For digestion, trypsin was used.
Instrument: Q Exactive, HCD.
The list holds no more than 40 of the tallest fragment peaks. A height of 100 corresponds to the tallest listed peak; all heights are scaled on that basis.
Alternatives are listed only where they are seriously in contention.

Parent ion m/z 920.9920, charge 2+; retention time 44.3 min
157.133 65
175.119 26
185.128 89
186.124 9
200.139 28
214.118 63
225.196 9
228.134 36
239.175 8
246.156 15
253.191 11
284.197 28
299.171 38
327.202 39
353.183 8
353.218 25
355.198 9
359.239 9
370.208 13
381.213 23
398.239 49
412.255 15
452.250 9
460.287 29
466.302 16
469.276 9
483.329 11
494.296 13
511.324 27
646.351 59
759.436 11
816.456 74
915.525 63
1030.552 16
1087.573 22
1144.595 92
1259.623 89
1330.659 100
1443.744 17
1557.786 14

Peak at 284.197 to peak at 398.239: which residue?
Observed 114.042, residue mass 114.043, matched to asparagine (N).

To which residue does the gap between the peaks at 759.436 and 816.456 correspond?
The peaks are 57.020 apart, matching glycine (G) with residue mass 57.021.

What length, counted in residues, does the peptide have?
19 residues long.

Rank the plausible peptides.
AIVNLADGGDVGIGETLAR (0.99)

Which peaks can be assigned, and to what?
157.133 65 a2
175.119 26 y1
185.128 89 b2
186.124 9 internal VN-CO
200.139 28 internal NL-CO
214.118 63 internal VN
225.196 9 unknown
228.134 36 internal NL
239.175 8 unknown
246.156 15 y2
253.191 11 unknown
284.197 28 b3
299.171 38 internal NLA
327.202 39 internal IVN
353.183 8 unknown
353.218 25 unknown
355.198 9 unknown
359.239 9 y3
370.208 13 unknown
381.213 23 b4-NH3
398.239 49 b4
412.255 15 unknown
452.250 9 unknown
460.287 29 y4
466.302 16 unknown
469.276 9 unknown
483.329 11 a5
494.296 13 b5-NH3
511.324 27 b5
646.351 59 y6
759.436 11 y7
816.456 74 y8
915.525 63 y9
1030.552 16 y10
1087.573 22 y11
1144.595 92 y12
1259.623 89 y13
1330.659 100 y14
1443.744 17 y15
1557.786 14 y16